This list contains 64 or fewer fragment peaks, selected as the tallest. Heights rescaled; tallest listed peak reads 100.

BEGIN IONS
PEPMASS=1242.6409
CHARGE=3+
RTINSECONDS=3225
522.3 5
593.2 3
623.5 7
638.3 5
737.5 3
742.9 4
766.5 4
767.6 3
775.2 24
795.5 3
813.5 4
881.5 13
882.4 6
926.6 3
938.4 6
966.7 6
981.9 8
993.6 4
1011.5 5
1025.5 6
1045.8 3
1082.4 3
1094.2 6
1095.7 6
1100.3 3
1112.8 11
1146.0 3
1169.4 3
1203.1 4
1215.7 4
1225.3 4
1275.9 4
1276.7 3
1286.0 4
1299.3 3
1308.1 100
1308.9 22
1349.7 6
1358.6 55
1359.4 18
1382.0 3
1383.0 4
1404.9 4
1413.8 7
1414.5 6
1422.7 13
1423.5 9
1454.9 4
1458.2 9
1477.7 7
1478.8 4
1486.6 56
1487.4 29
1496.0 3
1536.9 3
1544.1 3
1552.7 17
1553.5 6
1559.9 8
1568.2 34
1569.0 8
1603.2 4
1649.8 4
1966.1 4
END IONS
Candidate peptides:
- VTVEYYGAQTPLNQLSSINVPEARM[+15.9949]LVITPYDK - near certain, 99%
Chemical formula: C167H265N41O53S; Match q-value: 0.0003; Protein: Ribosome-recycling factor (frr, P81101); Organism: Bacillus subtilis; Observed mass: 3724.901 Da; Residues whose order the peaks leave open: V1-Y5, P11-N13, Q14-L15, N19-V20, P21-V27, P30-K33
Matched peaks: 522.3 -> y4 | 623.5 -> y5 | 775.2 -> y13^2 | 881.5 -> y15^2 | 938.4 -> y16^2 | 981.9 -> y17^2 | 1025.5 -> y18^2 | 1146.0 -> y20^2 | 1308.1 -> y23^2 | 1358.6 -> y24^2 | 1422.7 -> y25^2 | 1458.2 -> y26^2 | 1486.6 -> y27^2 | 1568.2 -> y28^2 | 1011.5 -> b9 | 1112.8 -> b10 | 926.6 -> b17^2 | 1496.0 -> b27^2 | 1552.7 -> b28^2 | 1603.2 -> b29^2 | 737.5 -> b6-H2O | 993.6 -> b9-H2O | 1536.9 -> a14

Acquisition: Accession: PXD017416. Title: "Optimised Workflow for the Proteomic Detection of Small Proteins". Species: Bacillus subtilis subsp. subtilis str. 168. Sample conditions: strain: 168 trp+; material: cells (intracellular proteins); extract: Lys-C digest; method: LTQ Orbitrap Elite, CID. Ions fragmented via CID. Fragment m/z values are accurate only to about 0.5.